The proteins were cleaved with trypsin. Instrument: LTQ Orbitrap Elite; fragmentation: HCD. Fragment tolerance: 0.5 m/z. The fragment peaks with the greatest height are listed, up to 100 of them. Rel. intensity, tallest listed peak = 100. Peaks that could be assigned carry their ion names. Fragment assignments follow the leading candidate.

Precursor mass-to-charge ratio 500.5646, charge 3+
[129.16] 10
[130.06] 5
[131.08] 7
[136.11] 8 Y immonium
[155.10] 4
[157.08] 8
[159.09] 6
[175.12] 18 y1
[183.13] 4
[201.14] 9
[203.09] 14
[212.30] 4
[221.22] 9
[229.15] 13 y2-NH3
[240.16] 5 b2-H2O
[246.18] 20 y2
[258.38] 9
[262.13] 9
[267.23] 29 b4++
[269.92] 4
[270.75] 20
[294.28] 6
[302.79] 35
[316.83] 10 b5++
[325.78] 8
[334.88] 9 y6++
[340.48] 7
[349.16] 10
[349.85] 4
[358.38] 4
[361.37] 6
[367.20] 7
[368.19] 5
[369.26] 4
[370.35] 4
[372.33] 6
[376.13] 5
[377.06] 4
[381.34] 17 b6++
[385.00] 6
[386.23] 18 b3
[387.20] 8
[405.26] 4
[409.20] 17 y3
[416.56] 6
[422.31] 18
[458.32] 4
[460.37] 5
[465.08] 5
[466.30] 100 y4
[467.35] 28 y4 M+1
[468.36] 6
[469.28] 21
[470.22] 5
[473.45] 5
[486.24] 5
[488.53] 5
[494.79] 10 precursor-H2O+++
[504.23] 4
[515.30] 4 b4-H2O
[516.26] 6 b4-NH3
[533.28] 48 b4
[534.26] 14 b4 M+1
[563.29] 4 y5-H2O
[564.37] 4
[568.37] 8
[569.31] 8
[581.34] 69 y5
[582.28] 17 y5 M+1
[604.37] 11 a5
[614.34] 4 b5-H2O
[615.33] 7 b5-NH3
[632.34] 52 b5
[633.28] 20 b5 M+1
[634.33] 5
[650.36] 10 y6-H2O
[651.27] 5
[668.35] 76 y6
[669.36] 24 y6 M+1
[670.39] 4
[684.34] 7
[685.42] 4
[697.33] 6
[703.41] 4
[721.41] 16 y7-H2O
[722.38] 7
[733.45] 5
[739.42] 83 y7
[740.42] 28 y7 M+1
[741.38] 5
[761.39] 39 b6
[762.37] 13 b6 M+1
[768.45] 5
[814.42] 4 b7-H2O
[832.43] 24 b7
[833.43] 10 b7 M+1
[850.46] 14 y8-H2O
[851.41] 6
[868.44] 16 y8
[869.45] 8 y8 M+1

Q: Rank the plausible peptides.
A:
1) KEQM(ox)VEASDGYAR	99%

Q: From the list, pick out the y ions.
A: y1, y2, y3, y4, y5, y6, y7 and y8.